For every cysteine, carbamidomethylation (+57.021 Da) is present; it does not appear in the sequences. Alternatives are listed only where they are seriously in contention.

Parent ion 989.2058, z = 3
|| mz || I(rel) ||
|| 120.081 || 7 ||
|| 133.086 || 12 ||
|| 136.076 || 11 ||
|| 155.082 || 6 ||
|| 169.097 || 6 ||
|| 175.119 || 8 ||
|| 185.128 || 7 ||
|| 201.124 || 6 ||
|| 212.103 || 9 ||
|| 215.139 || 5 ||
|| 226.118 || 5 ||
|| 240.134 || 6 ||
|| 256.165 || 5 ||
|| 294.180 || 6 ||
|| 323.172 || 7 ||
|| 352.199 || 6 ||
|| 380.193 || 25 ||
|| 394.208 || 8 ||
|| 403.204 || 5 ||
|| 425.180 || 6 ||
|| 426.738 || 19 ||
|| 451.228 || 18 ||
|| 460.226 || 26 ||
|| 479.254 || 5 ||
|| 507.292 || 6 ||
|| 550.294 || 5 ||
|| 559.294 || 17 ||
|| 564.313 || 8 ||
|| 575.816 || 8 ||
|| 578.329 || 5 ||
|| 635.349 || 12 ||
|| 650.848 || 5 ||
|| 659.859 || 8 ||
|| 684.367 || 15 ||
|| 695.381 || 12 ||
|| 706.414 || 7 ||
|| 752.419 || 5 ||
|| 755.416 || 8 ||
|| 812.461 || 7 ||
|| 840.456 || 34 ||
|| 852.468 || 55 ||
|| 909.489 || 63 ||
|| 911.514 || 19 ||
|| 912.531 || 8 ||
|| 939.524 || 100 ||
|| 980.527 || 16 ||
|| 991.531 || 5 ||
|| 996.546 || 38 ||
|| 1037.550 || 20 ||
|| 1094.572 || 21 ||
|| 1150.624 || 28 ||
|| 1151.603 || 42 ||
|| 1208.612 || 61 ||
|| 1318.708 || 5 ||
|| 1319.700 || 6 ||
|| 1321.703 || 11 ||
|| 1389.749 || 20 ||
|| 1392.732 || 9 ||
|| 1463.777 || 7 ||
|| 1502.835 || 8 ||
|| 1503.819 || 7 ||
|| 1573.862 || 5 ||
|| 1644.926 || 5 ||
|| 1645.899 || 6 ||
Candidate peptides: {"[Acetyl]-AATELRGVVGPGPAAIAALGGGGAGPPVVGGGGGR": 0.99}
Modifications: acetylation on the N-terminus
Cleavages seen: 22 of 34
Source protein: Oxysterol-binding protein 1 (OSBP, P22059)
Residues: 2-36
Taxon: Homo sapiens
Observed mass: 2964.596 Da
Fragment annotation: internal GP at 155.08; internal PA at 169.10; y1+ at 175.12; internal AI at 185.13; internal GPG at 212.10; internal GPA at 226.12; internal PAA at 240.13; internal GVV at 256.17; internal PPV at 294.18; internal PGPA at 323.17; internal PGPAA at 394.21; y5+ at 403.20; y10++ at 426.74; y6+ at 460.23; internal PGPAAI at 507.29; y7+ at 559.29; b12++ at 575.82; b14-H2O++ at 650.85; b14++ at 659.86; b6+ at 684.37; b15++ at 695.38; y9+ at 755.42; a8+ at 812.46; b8+ at 840.46; y10+ at 852.47; y11+ at 909.49; b9+ at 939.52; y12+ at 980.53; b10+ at 996.55; y13+ at 1037.55; y14+ at 1094.57; b12+ at 1150.62; y15+ at 1151.60; y16+ at 1208.61; b14+ at 1318.71; b14+ iso1 at 1319.70; y17+ at 1321.70; b15+ at 1389.75; y18+ at 1392.73; y19+ at 1463.78; b16+ at 1502.84; b17+ at 1573.86

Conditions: Organism: Homo sapiens. Sample conditions: material: breast tumour tissue (FFPE) spiked with super-SILAC mix. Proteins were subjected to digestion with trypsin. Fragmentation type: HCD.